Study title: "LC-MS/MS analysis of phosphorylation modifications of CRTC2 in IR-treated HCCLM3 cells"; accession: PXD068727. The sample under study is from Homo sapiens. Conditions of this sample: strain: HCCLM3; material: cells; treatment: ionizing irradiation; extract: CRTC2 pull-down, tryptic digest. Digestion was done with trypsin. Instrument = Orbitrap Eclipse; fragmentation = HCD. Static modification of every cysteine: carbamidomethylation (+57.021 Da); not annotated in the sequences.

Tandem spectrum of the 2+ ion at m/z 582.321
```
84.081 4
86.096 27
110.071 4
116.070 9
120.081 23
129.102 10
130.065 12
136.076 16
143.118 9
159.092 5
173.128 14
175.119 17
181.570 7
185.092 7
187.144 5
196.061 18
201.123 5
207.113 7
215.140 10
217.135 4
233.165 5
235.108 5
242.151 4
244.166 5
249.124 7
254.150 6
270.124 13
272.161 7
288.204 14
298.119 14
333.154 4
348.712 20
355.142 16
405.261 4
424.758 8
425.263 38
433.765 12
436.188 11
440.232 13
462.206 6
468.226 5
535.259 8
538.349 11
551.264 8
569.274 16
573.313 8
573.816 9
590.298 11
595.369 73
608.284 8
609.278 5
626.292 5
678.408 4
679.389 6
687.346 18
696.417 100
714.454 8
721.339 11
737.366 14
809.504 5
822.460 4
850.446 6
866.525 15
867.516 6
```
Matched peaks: 86.096 is Imm-L/I | 110.071 is Imm-H | 159.092 is Imm-W | 175.119 is y1+ | 187.144 is internal LT-CO | 215.140 is internal LT | 254.150 is internal GLT-H2O | 270.124 is a2+ | 272.161 is internal GLT | 288.204 is y2+ | 298.119 is b2+ | 348.712 is y6++ | 355.142 is b3+ | 424.758 is y8-H2O++ | 425.263 is y3+ | 433.765 is y8++ | 440.232 is a4+ | 468.226 is b4+ | 538.349 is y4+ | 551.264 is b5-H2O+ | 569.274 is b5+ | 573.313 is prec-H2O++ | 573.816 is prec-H2O++ isotope | 595.369 is y5+ | 608.284 is b6-H2O+ | 626.292 is b6+ | 678.408 is y6-H2O+ | 679.389 is y6-NH3+ | 696.417 is y6+ | 809.504 is y7+ | 866.525 is y8+
Likeliest peptide: [Gln->pyro-Glu]-QWGLTGIHLR - very high, 99%
Calculated mass: 1162.6247 Da
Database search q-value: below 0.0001
Source protein: Chromodomain-helicase-DNA-binding protein 1-like (CHD1L, Q86WJ1)
Measured neutral mass: 1162.627 Da